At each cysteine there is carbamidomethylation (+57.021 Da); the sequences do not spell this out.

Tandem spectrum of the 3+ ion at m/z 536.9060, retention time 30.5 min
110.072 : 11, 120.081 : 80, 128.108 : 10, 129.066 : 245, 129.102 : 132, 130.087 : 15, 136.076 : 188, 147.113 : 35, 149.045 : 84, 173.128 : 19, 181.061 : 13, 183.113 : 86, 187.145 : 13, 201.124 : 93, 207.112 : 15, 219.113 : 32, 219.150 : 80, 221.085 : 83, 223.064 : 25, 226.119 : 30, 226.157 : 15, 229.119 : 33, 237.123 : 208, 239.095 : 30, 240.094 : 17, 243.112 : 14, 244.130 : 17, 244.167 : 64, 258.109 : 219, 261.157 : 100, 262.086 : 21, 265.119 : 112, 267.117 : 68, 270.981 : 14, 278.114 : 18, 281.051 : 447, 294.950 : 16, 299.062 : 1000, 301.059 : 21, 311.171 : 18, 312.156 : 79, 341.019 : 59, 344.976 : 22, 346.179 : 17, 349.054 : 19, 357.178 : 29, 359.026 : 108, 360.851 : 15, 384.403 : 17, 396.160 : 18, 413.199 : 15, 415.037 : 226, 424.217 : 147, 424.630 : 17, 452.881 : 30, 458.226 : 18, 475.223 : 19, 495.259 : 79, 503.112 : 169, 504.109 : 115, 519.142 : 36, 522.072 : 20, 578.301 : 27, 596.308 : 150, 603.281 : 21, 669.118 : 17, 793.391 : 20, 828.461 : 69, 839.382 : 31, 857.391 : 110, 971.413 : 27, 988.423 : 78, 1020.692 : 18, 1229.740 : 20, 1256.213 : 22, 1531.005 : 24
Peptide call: GAEVTYMNM[Oxidation]TAYNK
Match confidence: 95%
PTMs: oxidation on M9; Formula: C68H105N17O24S2; Theoretical neutral mass: 1607.6960 Da; Mass error: +0.1 ppm; Share of listed intensity explained: 31%; Bonds covered: 11 of 13; From protein: Inactive phospholipase D5 (PLD5, Q8N7P1); Organism: Homo sapiens; Order not shown by the fragments: G1-A2, N8-M9
Marked peaks: 129.066 (b2+), 129.102 (y1-H2O+), 130.087 (y1-NH3+), 136.076 (imm Y), 147.113 (y1+), 240.094 (b3-H2O+), 244.130 (y2-NH3+), 258.109 (b3+), 261.157 (y2+), 357.178 (b4+), 396.160 (internal TYM), 424.217 (y3+), 458.226 (b5+), 495.259 (y4+), 578.301 (y5-H2O+), 596.308 (y5+), 603.281 (b6-H2O+), 793.391 (y7-CH4SO+), 839.382 (y7-H2O+), 857.391 (y7+), 971.413 (y8-NH3+), 988.423 (y8+)

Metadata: The sample was prepared from Homo sapiens. For digestion, trypsin was used. Fragmentation | HCD.